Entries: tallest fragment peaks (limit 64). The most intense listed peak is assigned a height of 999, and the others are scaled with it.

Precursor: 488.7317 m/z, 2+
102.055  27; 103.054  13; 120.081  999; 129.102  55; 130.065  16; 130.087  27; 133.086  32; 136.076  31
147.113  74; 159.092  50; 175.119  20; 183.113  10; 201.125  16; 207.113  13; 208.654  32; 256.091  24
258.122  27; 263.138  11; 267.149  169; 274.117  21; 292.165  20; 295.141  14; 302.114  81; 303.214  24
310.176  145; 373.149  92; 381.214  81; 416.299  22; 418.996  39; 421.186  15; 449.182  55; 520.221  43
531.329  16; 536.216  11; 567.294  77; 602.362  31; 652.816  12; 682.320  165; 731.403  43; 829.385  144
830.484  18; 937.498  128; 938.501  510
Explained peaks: 120.081 -> imm F, 175.119 -> y1, 267.149 -> a2, 295.141 -> b2, 567.294 -> y4, 682.320 -> y5, 829.385 -> y6
Peptide: FFDIKC[Trioxidation]R (fair)

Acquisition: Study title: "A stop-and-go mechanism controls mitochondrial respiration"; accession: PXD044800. Species of origin: Saccharomyces cerevisiae. Conditions of this sample: material: mitochondria. Proteolysis was carried out with trypsin. For these measurements the instrument was Orbitrap Exploris 480.